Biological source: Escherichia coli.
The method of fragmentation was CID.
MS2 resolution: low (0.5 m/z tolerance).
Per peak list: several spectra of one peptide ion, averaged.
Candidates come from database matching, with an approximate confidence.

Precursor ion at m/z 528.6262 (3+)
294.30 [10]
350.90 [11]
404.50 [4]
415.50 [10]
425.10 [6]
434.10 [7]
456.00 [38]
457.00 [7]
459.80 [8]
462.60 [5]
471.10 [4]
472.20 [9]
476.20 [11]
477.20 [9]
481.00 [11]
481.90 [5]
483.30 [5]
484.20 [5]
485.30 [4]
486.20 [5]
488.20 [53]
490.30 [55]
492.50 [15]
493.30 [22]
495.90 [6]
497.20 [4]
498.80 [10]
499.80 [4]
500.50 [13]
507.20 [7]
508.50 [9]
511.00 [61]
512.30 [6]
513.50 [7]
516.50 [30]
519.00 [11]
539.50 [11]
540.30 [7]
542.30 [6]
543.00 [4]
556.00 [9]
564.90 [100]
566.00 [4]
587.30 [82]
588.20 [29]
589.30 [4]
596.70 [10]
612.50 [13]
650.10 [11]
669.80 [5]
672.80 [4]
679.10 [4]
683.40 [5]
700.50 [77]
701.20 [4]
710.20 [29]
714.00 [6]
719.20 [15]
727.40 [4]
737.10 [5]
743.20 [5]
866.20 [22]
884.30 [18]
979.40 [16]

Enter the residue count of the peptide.
The peptide is 15 residues long.

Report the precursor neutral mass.
(m/z − 1.00728) × 3 = 1582.857 Da.

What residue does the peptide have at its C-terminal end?
It is lysine (K).

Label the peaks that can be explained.
488.20: y4; 587.30: y5; 294.30: y5²⁺; 350.90: y6²⁺; 415.50: y7²⁺; 564.90: y10²⁺; 650.10: y12²⁺; 456.00: b5; 884.30: b9; 669.80: b13²⁺; 719.20: b14²⁺; 979.40: b10-H2O; 490.30: b10-H2O²⁺; 596.70: b12-H2O²⁺; 700.50: y6 or y13²⁺; 457.00: b5 iso1; 588.20: y5 iso1

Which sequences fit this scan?
ALTGLSPDEIVNQVK
Confidence in the match: 0.98

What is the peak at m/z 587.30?
Ion y5 is the peak at m/z 587.30: the last 5 residues (VNQVK), charge 1+.

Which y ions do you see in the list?
y4, y5, y6, y7, y10 and y12.

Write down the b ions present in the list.
b5, b9, b13 and b14.

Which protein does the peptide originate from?
NADH-quinone oxidoreductase subunit F (nuoF, P31979), residues 41 to 55.